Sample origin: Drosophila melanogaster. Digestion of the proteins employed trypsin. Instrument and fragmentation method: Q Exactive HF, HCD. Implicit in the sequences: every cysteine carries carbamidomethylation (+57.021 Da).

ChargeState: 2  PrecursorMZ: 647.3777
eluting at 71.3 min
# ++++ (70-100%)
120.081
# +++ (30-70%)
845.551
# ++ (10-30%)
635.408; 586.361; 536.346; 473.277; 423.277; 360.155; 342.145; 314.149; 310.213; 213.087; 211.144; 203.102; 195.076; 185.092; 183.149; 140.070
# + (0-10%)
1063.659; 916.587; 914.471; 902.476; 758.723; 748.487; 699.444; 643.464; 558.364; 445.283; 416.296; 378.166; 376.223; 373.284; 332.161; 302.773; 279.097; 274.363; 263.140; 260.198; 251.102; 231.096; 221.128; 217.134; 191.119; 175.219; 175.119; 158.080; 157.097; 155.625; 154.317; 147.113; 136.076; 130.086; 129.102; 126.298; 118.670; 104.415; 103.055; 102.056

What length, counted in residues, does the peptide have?
Peptide length = 11 residues.

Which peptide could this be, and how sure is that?
ETFAPIVYILK
Reliability: 0.99

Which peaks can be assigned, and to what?
m/z 102.056: a1
m/z 120.081: Imm-F
m/z 129.102: y1-H2O
m/z 130.086: y1-NH3
m/z 136.076: Imm-Y
m/z 147.113: y1
m/z 183.149: int(PI-CO)
m/z 203.102: a2
m/z 211.144: int(PI)
m/z 213.087: b2-H2O
m/z 231.096: b2
m/z 260.198: y2
m/z 263.140: int(VY)
m/z 310.213: int(PIV)
m/z 360.155: b3-H2O
m/z 373.284: y3
m/z 376.223: int(IVY)
m/z 378.166: b3
m/z 423.277: y7²⁺
m/z 473.277: int(PIVY)
m/z 536.346: y4
m/z 586.361: int(PIVYI)
m/z 635.408: y5
m/z 699.444: int(PIVYIL)
m/z 748.487: y6
m/z 845.551: y7
m/z 916.587: y8
m/z 1063.659: y9